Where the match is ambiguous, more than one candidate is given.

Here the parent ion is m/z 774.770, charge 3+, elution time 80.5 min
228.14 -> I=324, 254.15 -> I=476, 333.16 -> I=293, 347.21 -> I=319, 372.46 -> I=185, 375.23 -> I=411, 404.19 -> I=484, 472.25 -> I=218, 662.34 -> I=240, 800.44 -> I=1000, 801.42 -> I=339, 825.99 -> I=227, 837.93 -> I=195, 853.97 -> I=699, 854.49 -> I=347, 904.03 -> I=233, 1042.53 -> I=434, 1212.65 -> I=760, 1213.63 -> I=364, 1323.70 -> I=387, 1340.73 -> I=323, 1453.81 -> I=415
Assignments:
- y(3), 375.23
- y(7), 800.44
- y(11), 1212.65
- y(12), 1340.73
- y(13), 1453.81
- y(16)²⁺, 853.97
- b(3), 228.14
- y(4)-H2O, 472.25
- y(12)-NH3, 1323.70
- internal VGP, 254.15
- internal GGFA, 333.16
Best match: LGGFAAVGPVLQGLNKPVNDLSR
Posterior probability: 90%
Theoretical neutral mass: 2321.2856 Da; Protein's organism: Streptococcus pneumoniae; Order not fixed by the main ion series: L1-G3, F4-V7, G8-V10, G13-K16, P17-D20, L21-R23

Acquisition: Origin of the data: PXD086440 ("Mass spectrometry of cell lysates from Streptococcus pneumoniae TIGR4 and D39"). The study covers Streptococcus pneumoniae TIGR4 and Streptococcus pneumoniae D39. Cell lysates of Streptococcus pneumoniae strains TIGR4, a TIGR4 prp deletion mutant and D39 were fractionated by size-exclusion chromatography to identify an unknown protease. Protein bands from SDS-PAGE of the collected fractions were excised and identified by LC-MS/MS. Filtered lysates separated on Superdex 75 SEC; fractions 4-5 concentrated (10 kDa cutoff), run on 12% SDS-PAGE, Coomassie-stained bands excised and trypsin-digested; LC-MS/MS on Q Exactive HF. Experimental condition: strain: D39; genotype: wild type; material: cell lysate; extract: size-exclusion fractions 4-5, >10 kDa, SDS-PAGE band. The protease used was trypsin. Measurements were performed with Q Exactive HF as the instrument.